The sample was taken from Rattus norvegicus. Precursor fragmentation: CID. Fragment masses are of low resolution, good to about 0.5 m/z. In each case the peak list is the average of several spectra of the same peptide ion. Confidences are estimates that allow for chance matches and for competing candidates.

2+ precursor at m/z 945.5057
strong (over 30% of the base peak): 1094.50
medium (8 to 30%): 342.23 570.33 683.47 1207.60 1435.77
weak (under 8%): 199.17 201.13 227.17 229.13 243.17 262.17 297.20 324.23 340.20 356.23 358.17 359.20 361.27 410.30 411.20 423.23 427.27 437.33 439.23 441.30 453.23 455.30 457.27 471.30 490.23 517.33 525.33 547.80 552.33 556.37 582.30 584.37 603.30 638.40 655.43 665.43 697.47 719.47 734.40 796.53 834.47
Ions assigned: 262.17: y2+, 361.27: y3+, 719.47: y6+, 834.47: y7+, 1094.50: y9+, 1207.60: y10+, 1435.77: y12+, 229.13: b2+, 342.23: b3+, 455.30: b4+, 570.33: b5+, 683.47: b6+, 796.53: b7+, 324.23: b3-H2O+, 437.33: b4-H2O+, 552.33: b5-H2O+, 665.43: b6-H2O+, 201.13: a2+, 427.27: a4+, 655.43: a6+
Possible peptides:
* EVILDLIPYDNIMVSR (almost certain)
Elemental formula: C85H140N20O26S | Calculated mass: 1888.9968 Da | Cleavages seen: 10 of 15 | Residues whose order the peaks leave open: E1-V2, P8-Y9, N11-M13, S15-R16